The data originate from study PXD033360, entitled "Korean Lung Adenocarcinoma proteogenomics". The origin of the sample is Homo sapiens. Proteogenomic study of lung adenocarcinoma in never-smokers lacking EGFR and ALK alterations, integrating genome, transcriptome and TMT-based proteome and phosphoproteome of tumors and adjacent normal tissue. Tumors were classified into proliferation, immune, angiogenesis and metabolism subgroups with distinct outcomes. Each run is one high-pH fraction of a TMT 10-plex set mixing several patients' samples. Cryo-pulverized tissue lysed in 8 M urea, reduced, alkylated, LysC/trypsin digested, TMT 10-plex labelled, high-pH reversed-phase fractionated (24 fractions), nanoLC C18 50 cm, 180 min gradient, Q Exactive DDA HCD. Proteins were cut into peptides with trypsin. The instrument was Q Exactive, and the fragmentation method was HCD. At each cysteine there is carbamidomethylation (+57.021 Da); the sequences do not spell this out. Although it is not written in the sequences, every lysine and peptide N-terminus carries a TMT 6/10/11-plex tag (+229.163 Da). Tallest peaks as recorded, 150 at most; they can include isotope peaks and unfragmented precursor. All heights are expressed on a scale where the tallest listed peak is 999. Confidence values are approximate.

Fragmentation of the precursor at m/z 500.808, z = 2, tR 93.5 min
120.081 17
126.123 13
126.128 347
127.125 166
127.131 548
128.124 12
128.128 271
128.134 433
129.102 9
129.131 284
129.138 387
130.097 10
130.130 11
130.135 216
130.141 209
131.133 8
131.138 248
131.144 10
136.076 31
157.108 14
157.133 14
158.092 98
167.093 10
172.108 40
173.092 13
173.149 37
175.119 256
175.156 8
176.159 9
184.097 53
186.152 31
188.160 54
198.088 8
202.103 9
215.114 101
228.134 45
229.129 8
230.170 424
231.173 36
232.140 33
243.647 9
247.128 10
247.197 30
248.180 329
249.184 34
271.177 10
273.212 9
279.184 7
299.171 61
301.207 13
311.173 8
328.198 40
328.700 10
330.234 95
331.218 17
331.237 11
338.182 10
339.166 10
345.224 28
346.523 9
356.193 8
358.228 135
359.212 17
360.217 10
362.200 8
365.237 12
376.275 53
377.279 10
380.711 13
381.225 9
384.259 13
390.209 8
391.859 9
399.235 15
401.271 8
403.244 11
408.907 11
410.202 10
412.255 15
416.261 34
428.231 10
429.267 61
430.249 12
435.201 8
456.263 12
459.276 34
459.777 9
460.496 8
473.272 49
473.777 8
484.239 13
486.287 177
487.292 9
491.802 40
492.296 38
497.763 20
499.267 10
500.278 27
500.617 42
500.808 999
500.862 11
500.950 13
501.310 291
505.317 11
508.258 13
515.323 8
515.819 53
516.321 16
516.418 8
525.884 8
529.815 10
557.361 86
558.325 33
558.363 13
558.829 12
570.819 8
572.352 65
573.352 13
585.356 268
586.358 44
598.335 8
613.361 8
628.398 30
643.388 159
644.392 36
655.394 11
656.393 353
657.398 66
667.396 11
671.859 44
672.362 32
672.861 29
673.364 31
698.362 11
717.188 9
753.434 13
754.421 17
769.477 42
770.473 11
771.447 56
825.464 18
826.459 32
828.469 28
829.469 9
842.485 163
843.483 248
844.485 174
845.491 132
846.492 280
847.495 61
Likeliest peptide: QAGVAIGR
Confidence: 99%
Mods: only the fixed ones | Molecular formula: C40[13C]4H78N13[15N]O12 | Calculated mass: 999.6028 Da | Matched intensity: 71% | Protein: PHD finger-like domain-containing protein 5A (PHF5A, Q7RTV0) | Position in protein: 14-21 | Species: Homo sapiens | Measured neutral mass: 999.601 Da
Annotated peaks:
175.119  y(1)
232.140  y(2)
345.224  y(3)
416.261  y(4)
572.352  y(6)
643.388  y(7)
358.228  b(1)
429.267  b(2)
486.287  b(3)
585.356  b(4)
656.393  b(5)
769.477  b(6)
157.108  y(1)-H2O
158.092  y(1)-NH3
215.114  y(2)-NH3
328.198  y(3)-NH3
399.235  y(4)-NH3
330.234  a(1)
401.271  a(2)
557.361  a(4)
628.398  a(5)
491.802  parent-H2O^2
492.296  parent-NH3^2
500.808  parent^2
228.134  AGV internal
299.171  AGVA internal
230.170  whole tag
126.123  reporter ion
126.128  reporter ion
127.125  reporter ion
127.131  reporter ion
128.124  reporter ion
128.128  reporter ion
128.134  reporter ion
129.131  reporter ion
129.138  reporter ion
130.130  reporter ion
130.135  reporter ion
130.141  reporter ion
131.133  reporter ion
131.138  reporter ion
131.144  reporter ion
231.173  whole tag iso1
331.237  a(1) iso1
487.292  b(3) iso1
501.310  parent^2 iso1
558.363  a(4) iso1
573.352  y(6) iso1
586.358  b(4) iso1
644.392  y(7) iso1
657.398  b(5) iso1
770.473  b(6) iso1